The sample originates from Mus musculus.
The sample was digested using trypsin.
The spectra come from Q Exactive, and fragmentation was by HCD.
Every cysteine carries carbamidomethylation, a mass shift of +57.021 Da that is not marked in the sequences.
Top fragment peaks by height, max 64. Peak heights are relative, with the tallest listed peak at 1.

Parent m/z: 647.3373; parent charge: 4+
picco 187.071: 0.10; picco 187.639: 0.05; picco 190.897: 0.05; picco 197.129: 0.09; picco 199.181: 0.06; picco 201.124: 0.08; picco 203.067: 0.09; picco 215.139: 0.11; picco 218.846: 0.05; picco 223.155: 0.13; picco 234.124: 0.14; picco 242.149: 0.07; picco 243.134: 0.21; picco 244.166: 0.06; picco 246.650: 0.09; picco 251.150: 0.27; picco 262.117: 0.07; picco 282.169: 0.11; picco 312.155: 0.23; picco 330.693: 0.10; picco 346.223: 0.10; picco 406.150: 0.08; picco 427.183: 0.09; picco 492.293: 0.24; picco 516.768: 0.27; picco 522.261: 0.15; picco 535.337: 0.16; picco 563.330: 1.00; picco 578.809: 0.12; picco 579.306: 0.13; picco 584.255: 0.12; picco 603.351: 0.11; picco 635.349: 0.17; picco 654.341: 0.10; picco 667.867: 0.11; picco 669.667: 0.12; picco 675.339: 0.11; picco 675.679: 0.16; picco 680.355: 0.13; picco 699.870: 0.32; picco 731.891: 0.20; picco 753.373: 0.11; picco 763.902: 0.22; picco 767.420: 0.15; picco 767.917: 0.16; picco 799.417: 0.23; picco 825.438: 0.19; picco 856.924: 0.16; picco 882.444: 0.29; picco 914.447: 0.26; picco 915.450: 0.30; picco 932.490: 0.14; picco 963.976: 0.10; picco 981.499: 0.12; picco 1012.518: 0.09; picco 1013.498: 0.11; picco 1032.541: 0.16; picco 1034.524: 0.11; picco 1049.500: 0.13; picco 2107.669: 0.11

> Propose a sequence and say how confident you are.
HLLQAPVDDAQEILHSRFPM[+15.9949]PR, probability 99%

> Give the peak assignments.
563.330,b(5)
699.870,y(11)++
882.444,y(15)-CH4SO++
251.150,b(2)
914.447,y(15)++
492.293,b(4)
312.155,internal PVD
799.417,y(13)++
763.902,y(12)++
243.134,internal EI
635.349,y(10)++
856.924,y(14)++
767.917,y(13)-CH4SO++ iso1
535.337,a(5)
675.679,y(17)+++ iso1
767.420,y(13)-CH4SO++
522.261,y(8)++
579.306,y(9)++ iso1
223.155,a(2)
578.809,y(9)++
282.169,b(5)++
603.351,y(10)-CH4SO++
675.339,y(17)+++
667.867,y(11)-CH4SO++
215.139,internal EI-CO
330.693,b(6)++
963.976,y(16)++
187.071,internal DA
346.223,b(3)-H2O
427.183,internal PVDD
246.650,b(4)++
197.129,internal PV
242.149,internal LQ

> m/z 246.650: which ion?
mz=246.650; ion=b(4)++; description=the first 4 residues (HLLQ), charge 2+

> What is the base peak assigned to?
You are looking at b(5) at m/z 563.330, which corresponds to the first 5 residues (HLLQA), charge 1+.